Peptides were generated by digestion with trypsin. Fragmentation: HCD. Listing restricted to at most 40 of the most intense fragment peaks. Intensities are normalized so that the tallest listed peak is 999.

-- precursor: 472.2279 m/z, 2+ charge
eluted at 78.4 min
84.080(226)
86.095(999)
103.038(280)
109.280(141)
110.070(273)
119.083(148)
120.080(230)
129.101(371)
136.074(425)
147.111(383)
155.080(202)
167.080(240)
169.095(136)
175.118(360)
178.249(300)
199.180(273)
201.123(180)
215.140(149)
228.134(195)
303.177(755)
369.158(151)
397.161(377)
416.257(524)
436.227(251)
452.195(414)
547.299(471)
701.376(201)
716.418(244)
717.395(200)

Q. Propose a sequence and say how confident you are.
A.
  [-17.0265]-QMGPMIQR - 0.99

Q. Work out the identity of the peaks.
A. {"Imm-L/I": 86.095, "internal-GP": 155.080, "y_1": 175.118, "y_2": 303.177, "a_4": 369.158, "b_4": 397.161, "y_3": 416.257, "y_4": 547.299, "y_6": 701.376}

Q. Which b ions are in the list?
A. b4.

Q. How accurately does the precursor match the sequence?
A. Theory gives m/z 472.2280; the error is then -0.3 ppm.

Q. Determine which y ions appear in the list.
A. y1, y2, y3, y4 and y6.